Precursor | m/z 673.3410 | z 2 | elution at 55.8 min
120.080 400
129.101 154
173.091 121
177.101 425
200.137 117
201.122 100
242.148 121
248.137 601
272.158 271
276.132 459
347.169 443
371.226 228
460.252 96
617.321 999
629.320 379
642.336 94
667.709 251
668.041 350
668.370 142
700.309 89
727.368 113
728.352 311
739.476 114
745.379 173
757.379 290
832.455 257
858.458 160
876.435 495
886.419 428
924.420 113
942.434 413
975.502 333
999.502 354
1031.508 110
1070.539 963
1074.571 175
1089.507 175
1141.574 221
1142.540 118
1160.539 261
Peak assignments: 120.080: imm F, 177.101: a1, 248.137: a2, 276.132: b2, 347.169: b3, 460.252: b4, 629.320: y5, 757.379: y6, 886.419: y7, 999.502: y8, 1070.539: y9, 1141.574: y10
Candidates:
- (+57.02)-FAALEQPEVER, probability 85%
Chemical formula: C59H92N16O20 | Theoretical neutral mass: 1344.6674 Da | Precursor error: +0.1 ppm | Explained intensity: 44% | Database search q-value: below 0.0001 | Source protein: Microtubule-associated protein 2 (MAP2, P11137) | Protein positions: 1311-1321 | Neutral mass: 1344.667 Da

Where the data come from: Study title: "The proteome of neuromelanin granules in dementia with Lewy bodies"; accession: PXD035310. The origin of the sample is Homo sapiens. Peptides were produced with trypsin as the protease. Instrument: Orbitrap Fusion Lumos (fragmentation by HCD).